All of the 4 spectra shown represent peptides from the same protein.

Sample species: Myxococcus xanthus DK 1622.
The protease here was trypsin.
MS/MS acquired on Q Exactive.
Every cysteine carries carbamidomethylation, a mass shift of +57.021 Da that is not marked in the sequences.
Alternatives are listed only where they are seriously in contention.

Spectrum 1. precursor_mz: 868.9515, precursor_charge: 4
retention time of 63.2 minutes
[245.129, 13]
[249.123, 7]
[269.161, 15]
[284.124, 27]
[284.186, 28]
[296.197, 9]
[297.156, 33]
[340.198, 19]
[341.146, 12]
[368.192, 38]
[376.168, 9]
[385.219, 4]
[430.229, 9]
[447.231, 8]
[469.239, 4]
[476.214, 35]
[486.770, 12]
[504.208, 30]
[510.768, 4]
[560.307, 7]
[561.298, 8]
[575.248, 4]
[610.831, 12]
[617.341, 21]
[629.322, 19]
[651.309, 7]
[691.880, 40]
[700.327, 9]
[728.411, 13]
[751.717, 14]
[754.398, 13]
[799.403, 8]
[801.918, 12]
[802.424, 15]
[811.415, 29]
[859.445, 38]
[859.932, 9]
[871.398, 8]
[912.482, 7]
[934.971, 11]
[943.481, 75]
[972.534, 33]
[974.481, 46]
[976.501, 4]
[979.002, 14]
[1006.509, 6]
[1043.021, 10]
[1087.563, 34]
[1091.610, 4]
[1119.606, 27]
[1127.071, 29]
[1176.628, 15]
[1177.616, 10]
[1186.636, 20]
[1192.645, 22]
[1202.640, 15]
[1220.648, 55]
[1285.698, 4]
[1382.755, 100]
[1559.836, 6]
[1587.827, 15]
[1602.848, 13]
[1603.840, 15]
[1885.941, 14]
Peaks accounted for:
447.231: y4
560.307: y5 +L
617.341: y6 +G
754.398: y7 +H
811.415: y8 +G
974.481: y9 +Y
1087.563: y10 +I
1186.636: y11 +V
1285.698: y12 +V
1382.755: y13 +P
691.880: y13++
1602.848: y15 +GY
801.918: y15++
1885.941: y18 +PAD
943.481: y18++
629.322: y18+++
979.002: y19++ +A
1043.021: y21++ +GA
1127.071: y23++ +PA
751.717: y23+++
385.219: b3 +IDR
728.411: b6 +VPF
859.445: b7 +M
430.229: b7++
972.534: b8 +L
486.770: b8++
1119.606: b9 +F
1220.648: b10 +T
610.831: b10++
1587.827: b15
934.971: y18-NH3++
368.192: b3-NH3
1202.640: b10-H2O
1091.610: a9
1559.836: a15
245.129: PF internal
249.123: FT internal
284.124: PAD internal
296.197: PVV internal
297.156: PAGA internal
341.146: PADG internal
376.168: PFM internal
504.208: PADGY internal
802.424: y15++ isotope
1603.840: y15 isotope
First choice: IDRVPFMLFTPAGAAPADGYPVVIYGHGLTGNR
Confidence: 99%

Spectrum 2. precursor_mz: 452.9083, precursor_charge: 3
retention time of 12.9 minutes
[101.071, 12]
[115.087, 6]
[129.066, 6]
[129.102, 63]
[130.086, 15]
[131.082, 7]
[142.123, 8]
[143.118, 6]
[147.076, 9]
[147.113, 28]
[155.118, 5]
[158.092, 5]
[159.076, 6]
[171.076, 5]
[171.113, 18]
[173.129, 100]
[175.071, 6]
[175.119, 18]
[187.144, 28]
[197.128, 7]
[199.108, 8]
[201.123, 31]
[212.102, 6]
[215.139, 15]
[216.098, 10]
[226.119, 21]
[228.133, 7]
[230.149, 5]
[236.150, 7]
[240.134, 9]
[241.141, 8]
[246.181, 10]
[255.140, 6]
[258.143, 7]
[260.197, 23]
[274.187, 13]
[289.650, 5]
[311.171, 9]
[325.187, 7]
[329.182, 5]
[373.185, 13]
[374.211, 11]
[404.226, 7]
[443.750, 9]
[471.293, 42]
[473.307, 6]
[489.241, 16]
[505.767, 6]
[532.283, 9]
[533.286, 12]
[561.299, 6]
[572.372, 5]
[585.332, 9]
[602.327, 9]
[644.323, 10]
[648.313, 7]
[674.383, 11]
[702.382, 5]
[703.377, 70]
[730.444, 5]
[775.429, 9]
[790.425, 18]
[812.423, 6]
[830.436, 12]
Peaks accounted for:
147.113: y1 +K
246.181: y2 +V
471.293: y4 +PQ
236.150: y4++
585.332: y5 +N
830.436: y8 +SGT
215.139: b2 +LT
329.182: b3 +N
129.102: y1-H2O
130.086: y1-NH3
812.423: y8-H2O
505.767: y10-H2O++
197.128: b2-H2O
311.171: b3-H2O
187.144: a2
325.187: PQV internal
101.071: Imm-Q
First choice: LTNPTSGTNPQVK
Confidence: 99%

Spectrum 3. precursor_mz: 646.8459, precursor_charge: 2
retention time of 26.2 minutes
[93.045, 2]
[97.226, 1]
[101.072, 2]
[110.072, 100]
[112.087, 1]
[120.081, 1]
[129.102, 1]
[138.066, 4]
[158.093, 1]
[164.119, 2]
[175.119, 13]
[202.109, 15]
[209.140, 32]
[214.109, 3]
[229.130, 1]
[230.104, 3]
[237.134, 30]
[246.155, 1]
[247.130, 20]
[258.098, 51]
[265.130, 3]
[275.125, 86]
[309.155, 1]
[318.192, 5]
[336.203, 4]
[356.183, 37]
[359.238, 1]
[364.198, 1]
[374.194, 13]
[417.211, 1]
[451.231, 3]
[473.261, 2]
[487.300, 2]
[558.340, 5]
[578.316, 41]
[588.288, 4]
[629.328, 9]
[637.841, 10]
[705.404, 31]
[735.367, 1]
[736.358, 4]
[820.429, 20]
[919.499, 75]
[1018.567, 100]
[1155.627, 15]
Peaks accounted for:
175.119: y1 +R
246.155: y2 +A
359.238: y3 +L
487.300: y4 +Q
558.340: y5 +A
705.404: y6 +F
820.429: y7 +D
919.499: y8 +V
1018.567: y9 +V
1155.627: y10 +H
578.316: y10++
275.125: b2 +HH
374.194: b3 +V
473.261: b4 +V
588.288: b5 +D
158.093: y1-NH3
229.130: y2-NH3
356.183: b3-H2O
247.130: a2
637.841: parent-H2O++
209.140: HV-CO internal
237.134: HV internal
336.203: HVV internal
451.231: HVVD internal
101.072: Imm-Q
110.072: Imm-H
112.087: Imm-R-NH3
120.081: Imm-F
First choice: HHVVDFAQLAR
Confidence: 99%

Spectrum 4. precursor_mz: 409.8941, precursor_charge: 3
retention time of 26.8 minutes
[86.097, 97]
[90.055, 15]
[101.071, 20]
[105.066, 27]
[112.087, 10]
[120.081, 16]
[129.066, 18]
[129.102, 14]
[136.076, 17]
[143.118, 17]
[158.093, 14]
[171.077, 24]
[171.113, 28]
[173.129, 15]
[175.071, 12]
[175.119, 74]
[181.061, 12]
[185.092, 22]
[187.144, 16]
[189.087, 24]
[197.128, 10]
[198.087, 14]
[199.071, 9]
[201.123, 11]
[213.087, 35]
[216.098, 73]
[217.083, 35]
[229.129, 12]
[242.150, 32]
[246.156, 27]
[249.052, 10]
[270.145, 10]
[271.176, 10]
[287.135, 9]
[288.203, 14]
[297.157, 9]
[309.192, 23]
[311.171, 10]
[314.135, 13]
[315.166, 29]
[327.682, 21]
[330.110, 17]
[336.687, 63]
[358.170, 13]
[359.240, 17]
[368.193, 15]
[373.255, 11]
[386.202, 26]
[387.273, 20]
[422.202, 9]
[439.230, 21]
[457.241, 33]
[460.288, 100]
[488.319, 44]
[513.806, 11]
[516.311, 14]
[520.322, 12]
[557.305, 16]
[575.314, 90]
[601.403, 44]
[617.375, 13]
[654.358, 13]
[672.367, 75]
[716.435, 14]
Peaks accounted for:
175.119: y1 +R
246.156: y2 +A
359.240: y3 +L
460.288: y4 +T
575.314: y5 +D
672.367: y6 +P
336.687: y6++
216.098: b2 +SQ
315.166: b3 +V
386.202: b4 +A
457.241: b5 +A
158.093: y1-NH3
229.129: y2-NH3
557.305: y5-H2O
654.358: y6-H2O
327.682: y6-H2O++
198.087: b2-H2O
199.071: b2-NH3
297.157: b3-H2O
368.193: b4-H2O
439.230: b5-H2O
143.118: VA-CO internal
171.113: VA internal
185.092: PD-CO internal
189.087: DT-CO internal
197.128: VP internal
213.087: PD internal
217.083: DT internal
242.150: VAA internal
314.135: PDT internal
86.097: Imm-L/I
101.071: Imm-Q
112.087: Imm-R-NH3
First choice: SQVAAVPDTLAR
Confidence: 99%

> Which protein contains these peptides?
Lipoprotein (MXAN_7039, Q1CWS1).

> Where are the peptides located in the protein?
LTNPTSGTNPQVK (385-397), SQVAAVPDTLAR (471-482), IDRVPFMLFTPAGAAPADGYPVVIYGHGLTGNR (591-623), HHVVDFAQLAR (780-790).

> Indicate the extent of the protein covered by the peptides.
They cover 7% of the protein, 69 of its 1015 residues.